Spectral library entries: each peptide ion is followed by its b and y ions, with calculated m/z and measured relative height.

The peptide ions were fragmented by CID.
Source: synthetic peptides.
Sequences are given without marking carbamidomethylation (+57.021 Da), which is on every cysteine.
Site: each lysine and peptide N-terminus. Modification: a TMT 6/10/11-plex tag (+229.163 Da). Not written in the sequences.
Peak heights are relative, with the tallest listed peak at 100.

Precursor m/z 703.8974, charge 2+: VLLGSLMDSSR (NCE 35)
```
  peak_mz:262.15, intensity:2.0, id:y2
  peak_mz:329.24, intensity:48.0, id:b1
  peak_mz:349.18, intensity:83.0, id:y3
  peak_mz:398.19, intensity:2.0, id:y7^2+
  peak_mz:442.32, intensity:53.0, id:b2
  peak_mz:464.21, intensity:5.0, id:y4
  peak_mz:555.41, intensity:42.0, id:b3
  peak_mz:595.25, intensity:7.0, id:y5
  peak_mz:612.43, intensity:19.0, id:b4
  peak_mz:708.33, intensity:2.0, id:y6
  peak_mz:795.37, intensity:16.0, id:y7
  peak_mz:812.54, intensity:24.0, id:b6
  peak_mz:852.39, intensity:65.0, id:y8
  peak_mz:943.58, intensity:15.0, id:b7
  peak_mz:965.47, intensity:47.0, id:y9
  peak_mz:1058.61, intensity:100.0, id:b8
  peak_mz:1078.56, intensity:70.0, id:y10
  peak_mz:1145.64, intensity:6.0, id:b9
  peak_mz:1232.68, intensity:6.0, id:b10
```

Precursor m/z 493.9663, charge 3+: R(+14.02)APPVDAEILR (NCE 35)
```
  peak_mz:175.12, intensity:8.0, id:y1
  peak_mz:200.65, intensity:4.0, id:b1^2+
  peak_mz:201.15, intensity:2.0, id:y3^2+
  peak_mz:236.17, intensity:3.0, id:b2^2+
  peak_mz:284.69, intensity:1.0, id:b3^2+
  peak_mz:288.20, intensity:2.0, id:y2
  peak_mz:301.19, intensity:1.0, id:y5^2+
  peak_mz:333.22, intensity:9.0, id:b4^2+
  peak_mz:382.75, intensity:5.0, id:b5^2+
  peak_mz:400.29, intensity:4.0, id:b1
  peak_mz:401.29, intensity:11.0, id:y3
  peak_mz:408.23, intensity:1.0, id:y7^2+
  peak_mz:440.27, intensity:100.0, id:b6^2+
  peak_mz:456.76, intensity:3.0, id:y8^2+
  peak_mz:471.32, intensity:5.0, id:b2
  peak_mz:475.78, intensity:17.0, id:b7^2+
  peak_mz:505.29, intensity:15.0, id:y9^2+
  peak_mz:530.33, intensity:8.0, id:y4
  peak_mz:540.31, intensity:25.0, id:b8^2+
  peak_mz:540.81, intensity:2.0, id:y10^2+
  peak_mz:568.38, intensity:1.0, id:b3
  peak_mz:596.85, intensity:23.0, id:b9^2+
  peak_mz:601.37, intensity:39.0, id:y5
  peak_mz:653.39, intensity:17.0, id:b10^2+
  peak_mz:716.39, intensity:20.0, id:y6
  peak_mz:815.46, intensity:3.0, id:y7
  peak_mz:912.51, intensity:3.0, id:y8
  peak_mz:1009.57, intensity:3.0, id:y9
  peak_mz:1079.60, intensity:2.0, id:b8
```

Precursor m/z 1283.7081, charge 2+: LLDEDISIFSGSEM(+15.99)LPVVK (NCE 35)
```
  peak_mz:376.28, intensity:21.0, id:y1
  peak_mz:456.34, intensity:7.0, id:b2
  peak_mz:475.34, intensity:24.0, id:y2
  peak_mz:571.37, intensity:52.0, id:b3
  peak_mz:574.41, intensity:3.0, id:y3
  peak_mz:671.47, intensity:100.0, id:y4
  peak_mz:700.41, intensity:12.0, id:b4
  peak_mz:719.89, intensity:3.0, id:y11^2+
  peak_mz:784.55, intensity:16.0, id:y5
  peak_mz:815.43, intensity:88.0, id:b5
  peak_mz:928.52, intensity:43.0, id:b6
  peak_mz:931.58, intensity:10.0, id:y6
  peak_mz:998.53, intensity:9.0, id:y16^2+
  peak_mz:1015.55, intensity:33.0, id:b7
  peak_mz:1060.63, intensity:6.0, id:y7
  peak_mz:1112.58, intensity:7.0, id:y18^2+
  peak_mz:1128.64, intensity:40.0, id:b8
  peak_mz:1147.66, intensity:8.0, id:y8
  peak_mz:1204.68, intensity:23.0, id:y9
  peak_mz:1291.71, intensity:8.0, id:y10
  peak_mz:1362.74, intensity:19.0, id:b10
  peak_mz:1419.76, intensity:8.0, id:b11
  peak_mz:1438.78, intensity:37.0, id:y11
  peak_mz:1506.79, intensity:10.0, id:b12
  peak_mz:1551.87, intensity:10.0, id:y12
  peak_mz:1635.83, intensity:15.0, id:b13
  peak_mz:1638.90, intensity:24.0, id:y13
  peak_mz:1751.98, intensity:21.0, id:y14
  peak_mz:1782.87, intensity:10.0, id:b14
  peak_mz:1867.01, intensity:4.0, id:y15
  peak_mz:1895.95, intensity:29.0, id:b15
  peak_mz:1996.05, intensity:13.0, id:y16
```

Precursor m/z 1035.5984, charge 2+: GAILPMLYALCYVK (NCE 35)
```
  peak_mz:358.23, intensity:23.0, id:b2
  peak_mz:376.28, intensity:17.0, id:y1
  peak_mz:471.31, intensity:49.0, id:b3
  peak_mz:475.34, intensity:9.0, id:y2
  peak_mz:584.40, intensity:67.0, id:b4
  peak_mz:638.41, intensity:13.0, id:y3
  peak_mz:681.45, intensity:4.0, id:b5
  peak_mz:743.90, intensity:3.0, id:y10^2+
  peak_mz:798.44, intensity:24.0, id:y4
  peak_mz:800.45, intensity:2.0, id:y11^2+
  peak_mz:812.49, intensity:15.0, id:b6
  peak_mz:911.52, intensity:20.0, id:y5
  peak_mz:925.57, intensity:19.0, id:b7
  peak_mz:982.56, intensity:23.0, id:y6
  peak_mz:1088.64, intensity:13.0, id:b8
  peak_mz:1145.62, intensity:20.0, id:y7
  peak_mz:1159.67, intensity:15.0, id:b9
  peak_mz:1258.71, intensity:9.0, id:y8
  peak_mz:1272.76, intensity:11.0, id:b10
  peak_mz:1389.75, intensity:4.0, id:y9
  peak_mz:1432.79, intensity:7.0, id:b11
  peak_mz:1486.80, intensity:100.0, id:y10
  peak_mz:1595.85, intensity:5.0, id:b12
  peak_mz:1599.88, intensity:19.0, id:y11
  peak_mz:1694.92, intensity:8.0, id:b13
  peak_mz:1712.97, intensity:5.0, id:y12
```

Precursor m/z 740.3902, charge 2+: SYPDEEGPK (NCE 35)
```
  peak_mz:317.20, intensity:24.0, id:b1
  peak_mz:376.28, intensity:13.0, id:y1
  peak_mz:452.23, intensity:23.0, id:y6^2+
  peak_mz:473.33, intensity:18.0, id:y2
  peak_mz:480.27, intensity:47.0, id:b2
  peak_mz:500.76, intensity:2.0, id:y7^2+
  peak_mz:530.35, intensity:69.0, id:y3
  peak_mz:577.32, intensity:1.0, id:b3
  peak_mz:582.29, intensity:8.0, id:y8^2+
  peak_mz:659.39, intensity:19.0, id:y4
  peak_mz:692.35, intensity:100.0, id:b4
  peak_mz:788.44, intensity:81.0, id:y5
  peak_mz:821.39, intensity:23.0, id:b5
  peak_mz:903.46, intensity:6.0, id:y6
  peak_mz:950.43, intensity:54.0, id:b6
  peak_mz:1000.51, intensity:100.0, id:y7
  peak_mz:1007.45, intensity:14.0, id:b7
  peak_mz:1104.50, intensity:2.0, id:b8
  peak_mz:1163.58, intensity:21.0, id:y8
```

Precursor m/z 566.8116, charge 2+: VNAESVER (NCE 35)
```
  peak_mz:175.12, intensity:30.0, id:y1
  peak_mz:304.16, intensity:4.0, id:y2
  peak_mz:329.24, intensity:27.0, id:b1
  peak_mz:345.67, intensity:1.0, id:y6^2+
  peak_mz:402.70, intensity:1.0, id:y7^2+
  peak_mz:403.23, intensity:4.0, id:y3
  peak_mz:443.28, intensity:18.0, id:b2
  peak_mz:490.26, intensity:97.0, id:y4
  peak_mz:514.32, intensity:18.0, id:b3
  peak_mz:619.30, intensity:6.0, id:y5
  peak_mz:643.36, intensity:100.0, id:b4
  peak_mz:690.34, intensity:15.0, id:y6
  peak_mz:730.39, intensity:38.0, id:b5
  peak_mz:804.38, intensity:61.0, id:y7
  peak_mz:829.46, intensity:43.0, id:b6
  peak_mz:958.50, intensity:94.0, id:b7
```